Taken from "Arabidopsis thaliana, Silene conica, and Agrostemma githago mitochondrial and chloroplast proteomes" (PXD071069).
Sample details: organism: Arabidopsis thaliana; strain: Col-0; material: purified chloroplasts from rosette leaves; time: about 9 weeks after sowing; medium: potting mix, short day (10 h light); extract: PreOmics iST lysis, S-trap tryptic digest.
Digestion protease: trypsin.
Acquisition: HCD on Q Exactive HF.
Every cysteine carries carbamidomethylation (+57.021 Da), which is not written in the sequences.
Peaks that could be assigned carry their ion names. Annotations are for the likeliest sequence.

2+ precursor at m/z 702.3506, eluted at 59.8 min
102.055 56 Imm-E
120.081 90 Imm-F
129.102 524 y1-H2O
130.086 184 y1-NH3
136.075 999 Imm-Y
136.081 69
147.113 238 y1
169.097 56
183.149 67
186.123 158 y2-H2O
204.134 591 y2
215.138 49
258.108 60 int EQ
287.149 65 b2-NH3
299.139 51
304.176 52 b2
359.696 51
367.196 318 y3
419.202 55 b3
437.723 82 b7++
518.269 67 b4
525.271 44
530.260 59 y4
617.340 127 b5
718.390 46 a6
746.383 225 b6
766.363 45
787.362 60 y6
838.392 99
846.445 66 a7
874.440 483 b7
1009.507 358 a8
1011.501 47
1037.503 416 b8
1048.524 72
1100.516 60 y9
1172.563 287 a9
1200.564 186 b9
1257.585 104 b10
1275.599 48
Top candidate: FRDVVEQYYGK [secure]
Elemental formula: C65H94N16O19
Calculated mass: 1402.6881 Da
Precursor mass error: -1.0 ppm
Order not shown by the fragments: F1-R2